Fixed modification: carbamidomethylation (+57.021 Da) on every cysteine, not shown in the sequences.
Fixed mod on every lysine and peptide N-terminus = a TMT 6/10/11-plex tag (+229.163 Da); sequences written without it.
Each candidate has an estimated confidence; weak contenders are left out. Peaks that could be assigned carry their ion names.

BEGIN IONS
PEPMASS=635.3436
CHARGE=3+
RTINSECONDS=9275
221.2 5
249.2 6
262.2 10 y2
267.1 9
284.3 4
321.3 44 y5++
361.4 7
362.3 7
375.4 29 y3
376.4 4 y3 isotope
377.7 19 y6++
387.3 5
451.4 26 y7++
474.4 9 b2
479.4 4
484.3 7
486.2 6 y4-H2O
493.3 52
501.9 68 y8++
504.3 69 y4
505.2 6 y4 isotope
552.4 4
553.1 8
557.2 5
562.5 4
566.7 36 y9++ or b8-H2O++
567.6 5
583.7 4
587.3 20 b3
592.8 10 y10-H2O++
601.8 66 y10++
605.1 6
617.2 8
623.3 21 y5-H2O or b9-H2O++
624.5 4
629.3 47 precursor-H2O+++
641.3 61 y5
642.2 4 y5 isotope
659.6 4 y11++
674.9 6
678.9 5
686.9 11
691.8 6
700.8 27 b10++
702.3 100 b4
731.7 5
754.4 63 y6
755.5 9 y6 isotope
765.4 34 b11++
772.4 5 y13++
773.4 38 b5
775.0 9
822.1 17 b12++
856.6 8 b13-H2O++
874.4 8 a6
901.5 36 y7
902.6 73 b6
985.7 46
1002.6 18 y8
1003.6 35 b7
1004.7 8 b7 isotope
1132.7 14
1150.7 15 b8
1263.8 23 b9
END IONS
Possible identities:
1. MLLDAETFLHELSR - 99%
Modifications: only the fixed ones
Chemical formula: C82[13C]4H139N20[15N]O25S
Precursor mass error: +0.7 ppm
Share of listed intensity explained: 81%
Bonds covered: 12 of 13
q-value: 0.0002
Protein match: Signal recognition particle 14 kDa protein (PAPYR_5920, A0ABQ8UGI8)
Protein's organism: Paratrimastix pyriformis
Measured neutral mass: 1903.009 Da
Order taken from the database: S13-R14

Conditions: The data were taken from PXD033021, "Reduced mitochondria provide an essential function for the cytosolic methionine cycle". Sample species: Paratrimastix pyriformis. Experimental condition: material: cells; tmt channels: differential centrifugation subcellular fractions (LOPIT). Proteolytic enzyme: trypsin. Acquisition details: instrument Orbitrap Fusion, fragmentation CID. Fragment tolerance: 0.5 m/z.